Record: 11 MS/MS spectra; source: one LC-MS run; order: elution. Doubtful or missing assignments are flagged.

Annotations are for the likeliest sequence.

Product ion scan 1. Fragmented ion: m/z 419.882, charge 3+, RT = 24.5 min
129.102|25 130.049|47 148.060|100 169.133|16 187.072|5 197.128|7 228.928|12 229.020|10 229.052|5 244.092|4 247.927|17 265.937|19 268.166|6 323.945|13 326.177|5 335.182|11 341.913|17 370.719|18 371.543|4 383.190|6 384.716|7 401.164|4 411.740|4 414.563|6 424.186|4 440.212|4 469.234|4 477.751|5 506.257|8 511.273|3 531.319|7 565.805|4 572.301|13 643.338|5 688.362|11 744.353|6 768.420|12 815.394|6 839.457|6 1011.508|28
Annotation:
148.060	y1
129.102	b2(2+)
572.301	b5
335.182	b6(2+)
768.420	b7
384.716	b7(2+)
839.457	b8
477.751	b9(2+)
1011.508	b10
506.257	b10(2+)
130.049	y1-18
401.164	y4-18
326.177	b6-18(2+)
469.234	b9-17(2+)
169.133	int PV-28
187.072	int AD
197.128	int PV
244.092	int ADG
268.166	int APV
383.190	int PVAD
440.212	int PVADG
Best candidate: KKDEAPVADGVE - 99%
Bonds covered: 8 of 11; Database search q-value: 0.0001; Source protein: Neuromodulin (GAP43, P17677); Organism: Homo sapiens

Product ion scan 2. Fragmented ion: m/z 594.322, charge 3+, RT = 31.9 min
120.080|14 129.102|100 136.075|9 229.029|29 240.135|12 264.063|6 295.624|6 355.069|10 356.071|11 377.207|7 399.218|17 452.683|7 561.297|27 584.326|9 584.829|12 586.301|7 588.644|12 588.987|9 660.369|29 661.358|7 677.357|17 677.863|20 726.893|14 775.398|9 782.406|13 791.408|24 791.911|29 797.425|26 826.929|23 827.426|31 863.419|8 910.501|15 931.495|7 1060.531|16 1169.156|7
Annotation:
561.297	y5
660.369	y6
797.425	y7
399.218	y7(2+)
910.501	y8
584.326	y10(2+)
677.357	y12(2+)
726.893	y13(2+)
791.408	y14(2+)
826.929	y15(2+)
661.358	b12(2+)
782.406	y14-18(2+)
588.644	p-17(3+)
584.829	y10(2+) iso1
677.863	y12(2+) iso1
791.911	y14(2+) iso1
827.426	y15(2+) iso1
Best candidate: KAEVADEKLHVTVRDA - 99%
Bonds covered: 10 of 15; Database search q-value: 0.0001; Source protein: Protein kinase C alpha type (PRKCA, P17252); Organism: Homo sapiens

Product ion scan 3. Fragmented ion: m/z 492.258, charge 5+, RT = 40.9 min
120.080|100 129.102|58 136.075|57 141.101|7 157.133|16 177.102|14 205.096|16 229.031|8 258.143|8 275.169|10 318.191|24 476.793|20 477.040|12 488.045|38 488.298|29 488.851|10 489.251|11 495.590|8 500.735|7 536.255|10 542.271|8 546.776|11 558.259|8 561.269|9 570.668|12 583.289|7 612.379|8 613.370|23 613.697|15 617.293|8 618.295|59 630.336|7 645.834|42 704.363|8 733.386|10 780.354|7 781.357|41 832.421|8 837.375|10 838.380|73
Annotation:
275.169	y2
704.363	y6
832.421	y7
258.143	b2
500.735	b8(2+)
536.255	b9(2+)
129.102	y1-18
488.851	p-17(5+)
Best candidate: KERQEAEEAKEALLQASRDQK - 90%
Bonds covered: 6 of 20; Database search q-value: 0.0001; Source protein: Moesin (MSN, P26038); Organism: Homo sapiens

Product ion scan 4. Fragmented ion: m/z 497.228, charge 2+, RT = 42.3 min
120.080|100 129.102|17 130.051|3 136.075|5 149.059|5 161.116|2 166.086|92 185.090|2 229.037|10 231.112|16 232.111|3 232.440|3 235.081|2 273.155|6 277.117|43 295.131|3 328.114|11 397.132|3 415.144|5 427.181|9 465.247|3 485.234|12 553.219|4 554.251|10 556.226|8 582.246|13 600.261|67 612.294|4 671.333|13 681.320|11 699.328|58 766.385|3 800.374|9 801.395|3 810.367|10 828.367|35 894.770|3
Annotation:
166.086	y1
295.131	y2
273.155	b3
485.234	b5
600.261	b6
699.328	b7
828.367	b8
277.117	y2-18
582.246	b6-18
681.320	b7-18
810.367	b8-18
671.333	a7
800.374	a8
185.090	int SP
328.114	int PDD
415.144	int SPDD
427.181	int PDDV
556.226	int PDDVE
120.080	immonium F
Best candidate: KGSPDDVEF - 99%
Bonds covered: 5 of 8; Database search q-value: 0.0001

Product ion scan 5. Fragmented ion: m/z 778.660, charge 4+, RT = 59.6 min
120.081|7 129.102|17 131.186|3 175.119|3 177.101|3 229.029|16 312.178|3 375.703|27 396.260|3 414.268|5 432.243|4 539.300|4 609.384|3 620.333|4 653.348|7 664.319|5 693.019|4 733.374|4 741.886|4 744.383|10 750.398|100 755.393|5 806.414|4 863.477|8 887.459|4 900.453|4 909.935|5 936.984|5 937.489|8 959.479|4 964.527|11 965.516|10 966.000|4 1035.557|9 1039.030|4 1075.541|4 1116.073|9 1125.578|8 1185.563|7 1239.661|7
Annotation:
175.119	y1
312.178	y2
539.300	y4
653.348	y5
750.398	y6
375.703	y6(2+)
863.477	y7
432.243	y7(2+)
964.527	y8
1035.557	y9
414.268	b4
755.393	b7
1239.661	b11
620.333	b11(2+)
741.886	b13(2+)
887.459	b15(2+)
936.984	b16(2+)
965.516	b17(2+)
1039.030	b18(2+)
693.019	b18(3+)
733.374	y6-17
806.414	y14-18(2+)
396.260	b4-18
1116.073	b20-18(2+)
120.081	immonium F
937.489	b16(2+) iso1
Best candidate: KLATPEDKQDIDKQYVGFATLPNQVHR - 99%
Bonds covered: 15 of 26; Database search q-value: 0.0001; Source protein: Septin-5 (SEPTIN5, Q99719); Organism: Homo sapiens

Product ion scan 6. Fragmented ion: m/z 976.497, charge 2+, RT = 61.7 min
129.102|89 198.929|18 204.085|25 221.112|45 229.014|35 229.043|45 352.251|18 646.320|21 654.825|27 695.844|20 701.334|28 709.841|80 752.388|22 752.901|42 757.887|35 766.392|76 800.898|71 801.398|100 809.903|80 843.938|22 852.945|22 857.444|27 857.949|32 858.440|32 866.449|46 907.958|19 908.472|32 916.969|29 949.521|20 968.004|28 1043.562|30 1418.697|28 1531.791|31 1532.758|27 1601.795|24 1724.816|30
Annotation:
221.112	y2
1724.816	y15
1043.562	b9
1418.697	b12
709.841	b12(2+)
1531.791	b13
766.392	b13(2+)
809.903	b14(2+)
866.449	b15(2+)
916.969	b16(2+)
701.334	b12-17(2+)
757.887	b13-17(2+)
1601.795	b14-17
800.898	b14-18(2+)
801.398	b14-17(2+)
857.444	b15-18(2+)
857.949	b15-17(2+)
907.958	b16-18(2+)
908.472	b16-17(2+)
968.004	p-17(2+)
Best candidate: KVTEGVRC(cam)IC(cam)SQLSLTT - 90%
Bonds covered: 7 of 16; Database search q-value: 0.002; Source protein: Secernin-1 (SCRN1, Q12765); Organism: Homo sapiens

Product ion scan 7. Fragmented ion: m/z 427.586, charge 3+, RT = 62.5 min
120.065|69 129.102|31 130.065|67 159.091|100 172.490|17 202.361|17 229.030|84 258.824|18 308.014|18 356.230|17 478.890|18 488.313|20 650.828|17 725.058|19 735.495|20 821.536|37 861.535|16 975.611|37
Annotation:
120.065	y1
356.230	b3
821.536	b7
975.611	b9
488.313	b9(2+)
159.091	immonium W
Best candidate: KNIPRLVPGWT - 90%
Bonds covered: 4 of 10; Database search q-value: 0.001; Source protein: Isocitrate dehydrogenase [NADP], mitochondrial (IDH2, P48735); Organism: Homo sapiens

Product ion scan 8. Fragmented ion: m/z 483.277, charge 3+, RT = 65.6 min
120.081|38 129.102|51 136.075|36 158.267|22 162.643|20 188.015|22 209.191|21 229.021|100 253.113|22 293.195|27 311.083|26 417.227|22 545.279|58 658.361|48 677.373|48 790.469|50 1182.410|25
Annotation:
545.279	y5
658.361	y6
417.227	b3
677.373	b5
790.469	b6
120.081	immonium F
Best candidate: M(ox)IRFILIQNRAG - 90%
Bonds covered: 4 of 11; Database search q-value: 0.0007; Source protein: AP-2 complex subunit sigma (AP2S1, P53680); Organism: Homo sapiens

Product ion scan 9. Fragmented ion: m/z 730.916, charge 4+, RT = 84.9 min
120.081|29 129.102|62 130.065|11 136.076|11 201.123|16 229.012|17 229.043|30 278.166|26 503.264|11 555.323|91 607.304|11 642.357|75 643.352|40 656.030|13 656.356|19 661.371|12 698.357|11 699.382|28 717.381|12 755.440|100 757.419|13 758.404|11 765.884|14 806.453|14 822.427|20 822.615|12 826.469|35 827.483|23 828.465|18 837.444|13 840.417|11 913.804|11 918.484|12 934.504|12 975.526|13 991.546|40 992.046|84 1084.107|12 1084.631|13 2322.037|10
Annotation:
555.323	y5
278.166	y5(2+)
642.357	y6
755.440	y7
826.469	y8
656.030	y19(3+)
991.546	b19(2+)
661.371	b19(3+)
992.046	b19(2+) iso1
Best candidate: KDILKNAATVDELKASIGNIALSPSPVR - 60%

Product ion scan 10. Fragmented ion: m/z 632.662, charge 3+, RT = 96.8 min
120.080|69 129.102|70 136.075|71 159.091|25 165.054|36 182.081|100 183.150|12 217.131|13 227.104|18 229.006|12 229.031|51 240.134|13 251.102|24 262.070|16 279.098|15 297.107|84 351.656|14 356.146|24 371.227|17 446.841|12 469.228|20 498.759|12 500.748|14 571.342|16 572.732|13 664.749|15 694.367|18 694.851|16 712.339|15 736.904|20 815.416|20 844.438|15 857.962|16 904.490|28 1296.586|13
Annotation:
182.081	y1
297.107	y2
371.227	b3
571.342	b5
904.490	b7
694.367	b11(2+)
857.962	b14(2+)
279.098	y2-18
240.134	b2-18
356.146	int PEE
469.228	int PEEL
120.080	immonium F
136.075	immonium Y
159.091	immonium W
Best candidate: KEISLWFKPEELVDY - 90%
Bonds covered: 6 of 14; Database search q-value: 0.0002; Source protein: Nucleoside diphosphate kinase B (NME2, P22392); Organism: Homo sapiens

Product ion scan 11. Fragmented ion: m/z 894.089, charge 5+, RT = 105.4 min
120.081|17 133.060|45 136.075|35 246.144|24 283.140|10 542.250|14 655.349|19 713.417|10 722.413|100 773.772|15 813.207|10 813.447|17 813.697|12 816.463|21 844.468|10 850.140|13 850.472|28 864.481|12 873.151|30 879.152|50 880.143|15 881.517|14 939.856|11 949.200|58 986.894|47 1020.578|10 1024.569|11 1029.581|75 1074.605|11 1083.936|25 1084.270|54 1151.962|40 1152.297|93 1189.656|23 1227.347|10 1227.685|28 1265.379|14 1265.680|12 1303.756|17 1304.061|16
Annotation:
133.060	y1
246.144	y2
881.517	b8
722.413	b19(3+)
773.772	b21(3+)
816.463	b22(3+)
850.140	b23(3+)
879.152	b24(3+)
949.200	b26(3+)
986.894	b27(3+)
1029.581	b28(3+)
1083.936	b29(3+)
1151.962	b31(3+)
1189.656	b32(3+)
1227.347	b33(3+)
542.250	y5-17
864.481	b8-17
1074.605	b19-17(2+)
283.140	int QPG
120.081	immonium F
136.075	immonium Y
850.472	b23(3+) iso1
1084.270	b29(3+) iso1
1152.297	b31(3+) iso1
1227.685	b33(3+) iso1
Best candidate: KGILRTPDTIRRFQSVPAQPGQTSPLLQYFGILLDQGQLN - 90%
Bonds covered: 15 of 39; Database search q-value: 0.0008; Source protein: Clathrin heavy chain 1 (CLTC, Q00610); Organism: Homo sapiens

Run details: Taxon: Homo sapiens. Experimental condition: material: frontal cortex; clinical group: Alzheimer's disease. Digestion: Lys-N. For these measurements the instrument was Orbitrap Eclipse and fragmentation was done by HCD.